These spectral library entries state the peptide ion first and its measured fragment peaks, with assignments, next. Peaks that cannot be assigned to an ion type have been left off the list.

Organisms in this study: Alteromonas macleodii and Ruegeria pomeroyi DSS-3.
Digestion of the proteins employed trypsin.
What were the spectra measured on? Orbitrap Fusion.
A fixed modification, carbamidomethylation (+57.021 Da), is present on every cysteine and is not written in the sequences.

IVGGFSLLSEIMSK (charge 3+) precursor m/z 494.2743
#1 694.342/999 [y6+]
#2 607.309/120 [y5+]
#3 478.268/263 [y4+]
#4 365.182/452 [y3+]
#5 330.166/326 [internal LSE]
#6 235.108/74 [internal FS]
#7 234.144/515 [y2+]
#8 227.176/65 [internal LL]
#9 217.082/369 [internal SE]
#10 214.117/66 [internal VGG]
#11 213.159/94 [b2+]
#12 201.122/101 [internal SL]
#13 189.087/52 [internal SE-CO]
#14 185.164/356 [a2+]
#15 173.128/89 [internal SL-CO]
Confidence: almost certain, 99%

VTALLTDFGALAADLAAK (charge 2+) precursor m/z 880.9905
#1 1376.740/348 [y14+]
#2 1263.656/720 [y13+]
#3 1162.604/332 [y12+]
#4 1047.583/327 [y11+]
#5 900.515/427 [y10+]
#6 772.452/216 [y8+]
#7 659.369/250 [y7+]
#8 588.334/200 [y6+]
#9 517.295/153 [y5+]
#10 480.315/89 [b5-H2O+]
#11 399.262/205 [internal TALL]
#12 385.244/381 [b4+]
#13 371.194/51 [internal LAAD]
#14 367.233/80 [b4-H2O+]
#15 357.249/326 [a4+]
#16 298.211/60 [internal ALL]
#17 289.188/74 [y3+]
#18 286.175/404 [internal TAL]
#19 272.160/621 [b3+]
#20 268.165/67 [internal TAL-H2O]
#21 258.108/42 [internal AAD]
#22 254.150/999 [b3-H2O+]
#23 229.117/49 [internal DL]
#24 227.176/79 [internal LL]
#25 218.150/76 [y2+]
#26 201.123/204 [b2+]
#27 199.180/57 [internal LL-CO]
#28 185.129/207 [internal AL]
#29 183.113/441 [b2-H2O+]
#30 173.129/70 [a2+]
#31 173.092/200 [internal TA]
#32 157.133/87 [internal AL-CO]
#33 155.081/42 [internal TA-H2O]
Confidence: almost certain, 99%